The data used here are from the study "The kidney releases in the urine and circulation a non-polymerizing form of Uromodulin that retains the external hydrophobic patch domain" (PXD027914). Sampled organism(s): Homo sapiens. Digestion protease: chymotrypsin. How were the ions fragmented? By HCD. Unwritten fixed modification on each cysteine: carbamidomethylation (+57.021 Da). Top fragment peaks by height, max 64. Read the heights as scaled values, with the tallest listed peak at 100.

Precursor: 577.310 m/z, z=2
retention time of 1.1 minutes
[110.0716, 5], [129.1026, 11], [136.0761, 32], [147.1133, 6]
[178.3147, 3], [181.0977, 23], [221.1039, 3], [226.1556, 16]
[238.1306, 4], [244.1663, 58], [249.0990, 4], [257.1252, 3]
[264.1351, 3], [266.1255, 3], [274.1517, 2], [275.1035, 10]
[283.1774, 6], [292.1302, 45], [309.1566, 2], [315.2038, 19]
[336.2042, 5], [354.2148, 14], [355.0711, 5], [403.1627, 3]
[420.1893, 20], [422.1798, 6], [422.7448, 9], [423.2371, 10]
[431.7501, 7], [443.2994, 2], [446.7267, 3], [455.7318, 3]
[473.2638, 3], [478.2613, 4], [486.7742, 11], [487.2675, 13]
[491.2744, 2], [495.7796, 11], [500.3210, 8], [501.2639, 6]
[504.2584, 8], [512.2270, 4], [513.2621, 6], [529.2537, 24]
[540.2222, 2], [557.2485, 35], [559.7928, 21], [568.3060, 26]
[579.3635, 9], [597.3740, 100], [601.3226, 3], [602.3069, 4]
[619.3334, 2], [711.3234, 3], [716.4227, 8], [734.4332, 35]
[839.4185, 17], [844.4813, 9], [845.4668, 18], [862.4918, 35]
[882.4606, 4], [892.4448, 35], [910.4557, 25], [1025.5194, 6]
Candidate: YQQHPGKAPK, probability 99%
Modified residues: none
Theoretical neutral mass: 1152.6040 Da
Share of listed intensity explained: 81%
Cleavages seen: 9 of 9
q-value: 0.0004
Observed mass: 1152.605 Da
Identified fragments:
| m/z | ion |
|---|---|
| 110.0716 | immonium H |
| 129.1026 | y1-H2O |
| 136.0761 | immonium Y |
| 147.1133 | y1 |
| 226.1556 | y2-H2O |
| 238.1306 | internal QH-CO |
| 244.1663 | y2 |
| 257.1252 | internal QQ |
| 264.1351 | a2 |
| 266.1255 | internal QH |
| 275.1035 | b2-NH3 |
| 283.1774 | internal PGK |
| 292.1302 | b2 |
| 315.2038 | y3 |
| 354.2148 | internal PGKA |
| 403.1627 | b3-NH3 |
| 420.1893 | b3 |
| 423.2371 | y8-NH3²⁺ |
| 431.7501 | y8²⁺ |
| 443.2994 | y4 |
| 446.7267 | b8-H2O²⁺ |
| 455.7318 | b8²⁺ |
| 487.2675 | y9-NH3²⁺ |
| 495.7796 | y9²⁺ |
| 500.3210 | y5 |
| 504.2584 | b9²⁺ |
| 529.2537 | a4 |
| 540.2222 | b4-NH3 |
| 557.2485 | b4 |
| 568.3060 | precursor-H2O²⁺ |
| 597.3740 | y6 |
| 711.3234 | b6 |
| 734.4332 | y7 |
| 839.4185 | b7 |
| 845.4668 | y8-NH3 |
| 862.4918 | y8 |
| 882.4606 | a8 |
| 892.4448 | b8-H2O |
| 910.4557 | b8 |